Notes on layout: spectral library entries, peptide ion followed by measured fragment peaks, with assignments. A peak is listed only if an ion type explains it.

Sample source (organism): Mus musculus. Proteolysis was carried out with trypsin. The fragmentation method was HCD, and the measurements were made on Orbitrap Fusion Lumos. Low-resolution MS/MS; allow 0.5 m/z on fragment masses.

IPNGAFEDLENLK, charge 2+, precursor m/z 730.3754
120.10 7 immonium F
129.12 12 y1-H2O+
147.10 22 y1+
183.13 14 a2+
211.16 10 b2+
242.12 6 y2-H2O+
243.06 9 y2-NH3+
260.12 7 y2+
325.05 5 b3+
374.16 12 y3+
503.20 9 y4+
600.19 7 b6+
616.27 17 y5+
617.16 8 y5+ M+1
674.03 100 y12++
712.29 6 b7-NH3+
844.30 8 b8+
860.36 18 y7+
861.33 12 y7+ M+1
1007.48 14 y8+
1008.42 11 y8+ M+1
Posterior probability: 0.99

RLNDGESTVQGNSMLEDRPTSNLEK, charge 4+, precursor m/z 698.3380
129.16 14 a1+ or y1-H2O+
147.09 26 y1+
343.32 15 b6++
499.24 19 b4+
556.21 15 b5+
651.40 13 y11++
685.29 33 b6+
693.90 15 precursor-H2O++++
754.32 15 b7-H2O+
760.62 14 y13++
772.30 13 b7+
817.55 20 y14++
846.11 100 y15++
855.32 46 b8-H2O+
856.32 25 b8-H2O+ M+1
873.32 35 b8+
874.37 16 b8+ M+1
910.08 81 y16++
944.44 10 y8+
972.38 10 b9+
Posterior probability: 0.99

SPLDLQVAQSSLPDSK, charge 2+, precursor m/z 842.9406
129.10 41 y1-H2O+
147.08 61 y1+
185.15 39 b2+
234.12 38 y2+
413.22 75 b4+
446.19 100 y4+
447.18 32 y4+ M+1
526.19 27 b5+
637.31 25 b6-NH3+
654.19 38 b6+
733.23 22 y7+
753.37 24 b7+
824.41 33 b8+
861.34 21 y8+
932.40 44 y9+
933.41 34 y9+ M+1
Posterior probability: 0.99